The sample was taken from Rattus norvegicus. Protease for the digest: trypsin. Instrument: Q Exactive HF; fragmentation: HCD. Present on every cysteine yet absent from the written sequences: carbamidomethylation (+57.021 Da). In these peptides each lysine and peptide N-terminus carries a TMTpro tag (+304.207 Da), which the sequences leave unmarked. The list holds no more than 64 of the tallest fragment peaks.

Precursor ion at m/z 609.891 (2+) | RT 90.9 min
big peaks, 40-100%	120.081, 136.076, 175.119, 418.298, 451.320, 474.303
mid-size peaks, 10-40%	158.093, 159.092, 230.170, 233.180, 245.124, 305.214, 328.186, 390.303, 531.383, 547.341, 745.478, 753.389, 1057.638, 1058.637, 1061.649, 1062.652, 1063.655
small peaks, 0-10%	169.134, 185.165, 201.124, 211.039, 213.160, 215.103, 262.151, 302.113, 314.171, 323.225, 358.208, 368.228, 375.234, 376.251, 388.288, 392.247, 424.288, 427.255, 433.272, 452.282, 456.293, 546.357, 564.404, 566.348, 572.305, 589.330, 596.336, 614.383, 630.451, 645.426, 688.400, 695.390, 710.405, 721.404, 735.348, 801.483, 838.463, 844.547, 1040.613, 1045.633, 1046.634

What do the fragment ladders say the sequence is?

Precursor (2+) at m/z 609.891: neutral mass 1217.767 Da.

y ions, from the C-terminus, starting at water plus a proton (19.018):
y1 175.119: +156.101 = R
y2 262.151: +87.032 = S
y3 375.234: +113.083 = L/I
y4 474.303: +99.069 = V
y5 589.330: +115.027 = D
y6 688.400: +99.070 = V
y7 801.483: +113.083 = L/I
End of the y ladder to MH+: 417.29 = L/I with the terminal +304.21

The b ions, taken from the N-terminus, build up from a proton (1.007):
b1 418.298: +417.291 = L/I with the terminal +304.21
b2 531.383: +113.085 = L/I
b3 630.451: +99.068 = V
b4 745.478: +115.027 = D
b5 844.547: +99.069 = V
Interval from the last b ion to the full peptide (MH+ less H2O): 356.22 = a gap of unknown composition

Matched to LIVDVLSR, 1217.767 Da calc. Caveat: nothing in these steps tells L from I.

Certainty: confident
Explained peaks: y(1)-NH3 (158.093), y(1) (175.119), y(2)-NH3 (245.124), y(2) (262.151), tag ion (305.214), int VDV (314.171), int IVD (328.186), y(3)-NH3 (358.208), y(3) (375.234), a(1) (390.303), b(1) (418.298), int IVDV (427.255), y(4)-H2O (456.293), y(4) (474.303), b(2) (531.383), y(5)-NH3 (572.305), y(5) (589.330), b(3) (630.451), y(6) (688.400), b(4) (745.478), y(7) (801.483), b(5) (844.547)